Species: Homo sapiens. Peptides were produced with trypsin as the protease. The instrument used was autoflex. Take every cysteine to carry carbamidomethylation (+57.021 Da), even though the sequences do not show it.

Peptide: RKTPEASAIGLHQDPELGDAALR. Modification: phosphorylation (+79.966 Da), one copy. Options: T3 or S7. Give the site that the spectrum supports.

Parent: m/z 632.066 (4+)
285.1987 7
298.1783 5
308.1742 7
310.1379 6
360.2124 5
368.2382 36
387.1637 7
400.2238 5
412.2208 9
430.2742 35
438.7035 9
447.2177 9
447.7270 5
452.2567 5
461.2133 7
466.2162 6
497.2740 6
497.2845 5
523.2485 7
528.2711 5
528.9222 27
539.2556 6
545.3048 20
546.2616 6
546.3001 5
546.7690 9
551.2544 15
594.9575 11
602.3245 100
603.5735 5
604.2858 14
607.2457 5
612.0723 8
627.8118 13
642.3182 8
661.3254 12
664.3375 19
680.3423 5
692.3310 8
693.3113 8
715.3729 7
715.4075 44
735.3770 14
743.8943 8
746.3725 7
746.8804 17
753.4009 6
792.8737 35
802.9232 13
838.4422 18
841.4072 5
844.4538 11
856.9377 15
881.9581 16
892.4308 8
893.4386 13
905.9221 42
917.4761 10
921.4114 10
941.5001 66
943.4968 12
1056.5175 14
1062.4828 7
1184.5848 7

The site is T3: RKT[+79.9663]PEASAIGLHQDPELGDAALR. Modification at T3 explains b3 at 466.2162, y17^2 at 881.9581 and y18^2 at 917.4761; modification at S7 does not.

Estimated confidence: near certain, 99%
Peak labels: 430.27 y4, 545.30 y5 +D, 602.32 y6 +G, 715.41 y7 +L, 844.45 y8 +E, 941.50 y9 +P, 1056.52 y10 +D, 1184.58 y11 +Q, 661.33 y12^2 +H, 746.37 y14^2 +GL, 802.92 y15^2 +I, 838.44 y16^2 +A, 881.96 y17^2 +S, 917.48 y18^2 +A, 285.20 b2 +RK, 466.22 b3 +T[+79.9663], 921.41 b8, 461.21 b8^2, 546.26 b10^2 +IG, 735.38 b13^2 +LHQ, 792.87 b14^2 +D, 528.92 b14^3, 841.41 b15^2 +P, 905.92 b16^2 +E, 604.29 b16^3, 528.27 y5-NH3, 368.24 b3-H3PO4, 412.22 b8-H3PO4^2, 497.27 b10-H3PO4^2, 743.89 b14-H3PO4^2, 856.94 b16-H3PO4^2, 627.81 prec-NH3^4